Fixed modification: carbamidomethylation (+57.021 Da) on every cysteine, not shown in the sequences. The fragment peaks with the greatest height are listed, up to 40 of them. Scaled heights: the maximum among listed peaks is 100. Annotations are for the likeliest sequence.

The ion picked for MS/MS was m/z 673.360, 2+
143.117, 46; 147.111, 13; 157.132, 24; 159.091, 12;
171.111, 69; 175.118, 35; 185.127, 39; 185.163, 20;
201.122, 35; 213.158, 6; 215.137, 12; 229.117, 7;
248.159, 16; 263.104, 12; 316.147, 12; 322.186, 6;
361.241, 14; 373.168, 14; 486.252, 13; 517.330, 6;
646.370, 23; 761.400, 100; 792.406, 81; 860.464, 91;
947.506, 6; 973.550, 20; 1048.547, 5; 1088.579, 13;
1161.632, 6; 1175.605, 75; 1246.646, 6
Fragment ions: 147.111 y1, 248.159 y2, 361.241 y3, 517.330 y5, 646.370 y6, 761.400 y7, 860.464 y8, 973.550 y9, 1088.579 y10, 1175.605 y11, 1246.646 y12, 171.111 b2, 373.168 b4, 486.252 b5, 143.117 a2, 185.163 int. LV-CO, 201.122 int. DL-CO, 213.158 int. LV, 215.137 int. IT, 229.117 int. DL, 316.147 int. SDL
Suggested sequence: VASDLVDEGVITK (confidence 90%)
Modifications: none; Calculated mass: 1344.7137 Da; Explained intensity: 73%; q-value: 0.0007; Neutral mass: 1344.705 Da

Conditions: Conditions of this sample: organism: Homo sapiens; material: dental calculus (archaeological); extract: SP3 protein extraction, trypsin digest. Digestion: trypsin. The data come from Q Exactive.